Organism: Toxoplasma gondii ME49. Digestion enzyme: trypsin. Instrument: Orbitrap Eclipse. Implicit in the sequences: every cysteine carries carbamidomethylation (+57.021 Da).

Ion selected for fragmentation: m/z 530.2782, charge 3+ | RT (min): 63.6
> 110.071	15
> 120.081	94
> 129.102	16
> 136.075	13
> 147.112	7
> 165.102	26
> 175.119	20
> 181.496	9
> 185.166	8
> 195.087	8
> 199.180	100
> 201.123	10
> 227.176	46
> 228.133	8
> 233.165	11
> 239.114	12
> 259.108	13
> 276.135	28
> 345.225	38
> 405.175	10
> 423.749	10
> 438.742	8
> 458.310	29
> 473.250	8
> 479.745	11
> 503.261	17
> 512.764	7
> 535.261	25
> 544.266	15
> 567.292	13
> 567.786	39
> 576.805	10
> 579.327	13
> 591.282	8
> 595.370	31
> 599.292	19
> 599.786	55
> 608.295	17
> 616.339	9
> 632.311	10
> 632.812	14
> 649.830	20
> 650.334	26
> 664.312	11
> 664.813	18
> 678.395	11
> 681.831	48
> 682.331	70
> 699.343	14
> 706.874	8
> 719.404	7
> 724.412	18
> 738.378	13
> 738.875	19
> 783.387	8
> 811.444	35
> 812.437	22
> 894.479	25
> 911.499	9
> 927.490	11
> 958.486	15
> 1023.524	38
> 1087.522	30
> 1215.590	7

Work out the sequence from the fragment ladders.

Precursor at m/z 530.2782 and 3+, hence neutral mass 1587.813 Da.

y ladder (C-terminus first), start = water + proton (19.018):
y1 175.119: +156.101 = R
y3 345.225: +170.106 = perhaps A + V, or G + L/I (order unknown)
y4 458.310: +113.085 = L/I
y5 595.370: +137.060 = H
y6 724.412: +129.042 = E
y7 811.444: +87.032 = S
y8 958.486: +147.042 = M(+15.99)
y9 1087.522: +129.036 = E
y10 1215.590: +128.068 = Q
Delta mass, final y ion to intact peptide (MH+): 373.23 = unidentified residues

The steps fix <gap 373.23>QEM(ox)SEHL<gap 170.106>R, where a mass stands for residues that they leave open. Read L as L or I.

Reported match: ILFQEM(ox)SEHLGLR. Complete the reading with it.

Gap 373.23 -> ILF (373.237)
Gap 170.106 -> GL (170.106)
The whole peptide comes to 1587.808 Da, against 1587.813 measured.

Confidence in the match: 0.99
Explained peaks: 110.071 is imm. H | 120.081 is imm. F | 175.119 is y1 | 199.180 is a2 | 227.176 is b2 | 276.135 is int FQ | 345.225 is y3 | 405.175 is int FQE | 458.310 is y4 | 479.745 is y8^2 | 535.261 is y9-H2O^2 | 544.266 is y9^2 | 595.370 is y5 | 599.292 is y10-H2O^2 | 599.786 is y10-NH3^2 | 608.295 is y10^2 | 649.830 is y11-CH4SO^2 | 650.334 is y11-CH4SO^2 isotope | 681.831 is y11^2 | 682.331 is y11^2 isotope | 699.343 is b12-NH3^2 | 724.412 is y6 | 738.378 is y12^2 | 738.875 is y12^2 isotope | 811.444 is y7 | 894.479 is y8-CH4SO | 958.486 is y8 | 1023.524 is y9-CH4SO | 1087.522 is y9 | 1215.590 is y10